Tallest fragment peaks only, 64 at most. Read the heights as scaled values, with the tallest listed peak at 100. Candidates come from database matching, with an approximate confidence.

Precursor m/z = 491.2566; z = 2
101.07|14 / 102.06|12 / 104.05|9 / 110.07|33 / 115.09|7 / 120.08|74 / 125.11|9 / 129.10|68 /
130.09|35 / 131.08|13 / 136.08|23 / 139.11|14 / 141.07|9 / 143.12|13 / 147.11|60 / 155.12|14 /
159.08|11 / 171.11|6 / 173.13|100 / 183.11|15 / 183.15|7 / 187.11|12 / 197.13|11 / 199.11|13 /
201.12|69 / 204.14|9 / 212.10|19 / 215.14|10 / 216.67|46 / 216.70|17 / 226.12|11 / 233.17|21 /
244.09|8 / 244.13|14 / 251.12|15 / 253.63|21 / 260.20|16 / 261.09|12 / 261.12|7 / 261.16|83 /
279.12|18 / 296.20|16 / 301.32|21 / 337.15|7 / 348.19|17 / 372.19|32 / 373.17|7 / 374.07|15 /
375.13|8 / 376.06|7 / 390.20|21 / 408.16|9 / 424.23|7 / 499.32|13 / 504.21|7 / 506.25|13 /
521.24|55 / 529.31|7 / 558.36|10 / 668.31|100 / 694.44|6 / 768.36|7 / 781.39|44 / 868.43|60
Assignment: LSIFMENK 0.99
Modified residues: none
Molecular formula: C44H72N10O13S
Precursor error: -1.5 ppm
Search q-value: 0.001
Precursor neutral mass: 980.499 Da
Annotation: 668.31 = y5; 173.13 = a2; 261.16 = y2; 120.08 = F immonium; 201.12 = b2; 129.10 = y1-H2O; 868.43 = y7; 147.11 = y1; 521.24 = y4; 781.39 = y6; 130.09 = y1-NH3; 372.19 = y3-H2O; 390.20 = y3; 279.12 = int. FM; 348.19 = int. SIF; 296.20 = b3-H2O; 251.12 = int. FM-CO; 183.11 = b2-H2O; 244.13 = y2-NH3; 102.06 = E immonium; 261.09 = int. ME; 408.16 = int. FME; 104.05 = M immonium; 244.09 = int. EN; 375.13 = int. MEN; 504.21 = y4-NH3; 373.17 = y3-NH3; 261.12 = y4(2+)

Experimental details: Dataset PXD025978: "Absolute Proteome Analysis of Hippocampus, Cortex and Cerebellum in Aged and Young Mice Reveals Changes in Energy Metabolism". The sample derives from Mus musculus. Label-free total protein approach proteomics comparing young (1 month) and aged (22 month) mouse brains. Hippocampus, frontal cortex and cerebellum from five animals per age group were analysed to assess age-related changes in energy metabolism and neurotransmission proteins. Sample conditions: strain: C57BL/10J; extract: SDS lysate, MED FASP LysC and trypsin digest. Proteins were proteolysed with trypsin. These are HCD spectra acquired on Q Exactive HF.